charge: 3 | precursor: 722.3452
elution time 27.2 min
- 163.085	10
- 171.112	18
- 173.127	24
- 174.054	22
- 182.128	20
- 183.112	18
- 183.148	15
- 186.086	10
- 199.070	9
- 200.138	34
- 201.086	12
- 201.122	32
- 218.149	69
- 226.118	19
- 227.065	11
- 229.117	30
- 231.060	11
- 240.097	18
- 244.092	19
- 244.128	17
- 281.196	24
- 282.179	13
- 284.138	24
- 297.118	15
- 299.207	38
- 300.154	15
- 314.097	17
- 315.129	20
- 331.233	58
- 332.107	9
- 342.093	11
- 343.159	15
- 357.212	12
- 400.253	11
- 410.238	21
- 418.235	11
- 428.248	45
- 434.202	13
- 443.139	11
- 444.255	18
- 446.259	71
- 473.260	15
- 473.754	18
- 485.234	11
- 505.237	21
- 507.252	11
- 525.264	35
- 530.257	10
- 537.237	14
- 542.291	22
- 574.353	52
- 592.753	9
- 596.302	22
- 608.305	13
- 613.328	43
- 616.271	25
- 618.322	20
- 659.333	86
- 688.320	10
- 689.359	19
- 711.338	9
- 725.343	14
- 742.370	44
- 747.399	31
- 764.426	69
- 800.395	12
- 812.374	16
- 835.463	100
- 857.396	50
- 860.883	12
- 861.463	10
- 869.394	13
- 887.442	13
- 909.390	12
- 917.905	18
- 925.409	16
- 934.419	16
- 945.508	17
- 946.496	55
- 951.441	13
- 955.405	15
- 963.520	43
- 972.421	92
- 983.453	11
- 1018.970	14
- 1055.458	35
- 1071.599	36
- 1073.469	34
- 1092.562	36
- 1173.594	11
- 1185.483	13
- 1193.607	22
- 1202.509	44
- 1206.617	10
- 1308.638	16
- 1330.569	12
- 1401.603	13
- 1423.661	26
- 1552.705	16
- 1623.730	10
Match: KAVENAEDDTEQAW[Trp->Kynurenin]KDLAK
Probability correct: 0.90
Modifications: oxidation to kynurenine on W14
Chemical formula: C91H145N25O36
Monoisotopic mass: 2164.0284 Da
Error: -6.8 ppm
Matched intensity: 77%
Cleavages seen: 17 of 18
Species: Flavobacterium johnsoniae
Residues the ladder does not order: A18-K19
Fragment matches: 218.149 [y(2)+], 331.233 [y(3)+], 446.259 [y(4)+], 574.353 [y(5)+], 764.426 [y(6)+], 835.463 [y(7)+], 418.235 [y(7)++], 963.520 [y(8)+], 1092.562 [y(9)+], 1193.607 [y(10)+], 1308.638 [y(11)+], 1423.661 [y(12)+], 1552.705 [y(13)+], 1623.730 [y(14)+], 812.374 [y(14)++], 869.394 [y(15)++], 983.453 [y(17)++], 1018.970 [y(18)++], 200.138 [b(2)+], 299.207 [b(3)+], 428.248 [b(4)+], 542.291 [b(5)+], 613.328 [b(6)+], 742.370 [b(7)+], 857.396 [b(8)+], 972.421 [b(9)+], 1073.469 [b(10)+], 537.237 [b(10)++], 1202.509 [b(11)+], 1330.569 [b(12)+], 1401.603 [b(13)+], 917.905 [b(16)++], 201.122 [y(2)-NH3+], 747.399 [y(6)-NH3+], 945.508 [y(8)-H2O+], 946.496 [y(8)-NH3+], 473.260 [y(8)-H2O++], 473.754 [y(8)-NH3++], 860.883 [y(15)-NH3++], 925.409 [y(16)-NH3++], 182.128 [b(2)-H2O+], 183.112 [b(2)-NH3+], 281.196 [b(3)-H2O+], 282.179 [b(3)-NH3+], 410.238 [b(4)-H2O+], 525.264 [b(5)-NH3+], 596.302 [b(6)-NH3+], 725.343 [b(7)-NH3+], 1055.458 [b(10)-H2O+], 1185.483 [b(11)-NH3+], 592.753 [b(11)-H2O++], 909.390 [b(16)-NH3++], 400.253 [a(4)+], 171.112 [int. AV], 186.086 [int. NA], 201.086 [int. AE], 229.117 [int. VE], 231.060 [int. DD], 244.092 [int. EN], 244.128 [int. KD], 297.118 [int. ENA-H2O], 300.154 [int. AVE], 314.097 [int. DDT-H2O], 315.129 [int. ENA], 332.107 [int. DDT], 343.159 [int. VEN], 357.212 [int. KDL], 434.202 [int. W[Trp->Kynurenin]KD], 505.237 [int. AW[Trp->Kynurenin]KD]

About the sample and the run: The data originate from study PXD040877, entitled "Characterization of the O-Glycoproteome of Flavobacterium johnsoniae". This one is from Flavobacterium johnsoniae UW101. Recorded for this sample: strain: UW101; material: soluble fraction; extract: SDS-PAGE gel bands, trypsin digest. Proteins were digested with trypsin. The spectra were recorded on Orbitrap Fusion Lumos.